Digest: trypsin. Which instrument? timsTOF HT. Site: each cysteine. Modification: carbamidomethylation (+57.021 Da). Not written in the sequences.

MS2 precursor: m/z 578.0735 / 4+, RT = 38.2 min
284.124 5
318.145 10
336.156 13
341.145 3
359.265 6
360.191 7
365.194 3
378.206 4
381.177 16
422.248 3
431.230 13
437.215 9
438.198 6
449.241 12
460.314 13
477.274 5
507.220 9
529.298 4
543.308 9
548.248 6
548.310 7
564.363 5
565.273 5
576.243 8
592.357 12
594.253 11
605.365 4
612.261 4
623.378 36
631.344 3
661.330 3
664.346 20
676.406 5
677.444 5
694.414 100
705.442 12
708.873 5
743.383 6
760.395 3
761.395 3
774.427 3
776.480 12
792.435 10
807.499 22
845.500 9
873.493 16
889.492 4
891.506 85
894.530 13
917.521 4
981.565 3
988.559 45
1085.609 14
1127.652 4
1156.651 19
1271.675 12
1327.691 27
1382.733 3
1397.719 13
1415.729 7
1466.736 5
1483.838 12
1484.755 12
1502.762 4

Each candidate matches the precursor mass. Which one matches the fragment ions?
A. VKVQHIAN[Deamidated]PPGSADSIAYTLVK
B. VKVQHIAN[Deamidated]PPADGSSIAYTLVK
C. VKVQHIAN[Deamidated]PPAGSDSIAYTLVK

Option B: VKVQHIAN[Deamidated]PPADGSSIAYTLVK. Matched b and y ions: 15 for A, 18 for B and 16 for C.

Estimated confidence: almost certain, 99%
Fragment annotation: 284.124 int. AN[Deamidated]P, 318.145 int. AYT-H2O, 336.156 int. AYT, 341.145 int. PADG, 359.265 y3, 360.191 int. YTL-H2O, 365.194 int. VQH, 378.206 int. YTL, 381.177 int. AN[Deamidated]PP, 437.215 int. HIAN[Deamidated], 438.198 int. PPADG, 449.241 int. IAYT, 460.314 y4, 477.274 int. YTLV, 543.308 b10++, 564.363 a5, 592.357 b5, 605.365 y5-H2O, 623.378 y5, 676.406 y6-H2O, 677.444 a6, 694.414 y6, 705.442 b6, 776.480 b7, 807.499 y7, 873.493 b8-H2O, 891.506 b8, 894.530 y8, 981.565 y9, 988.559 b9, 1085.609 b10, 1156.651 b11, 1271.675 b12, 1397.719 b14-H2O, 1415.729 b14, 1484.755 b15-H2O, 1502.762 b15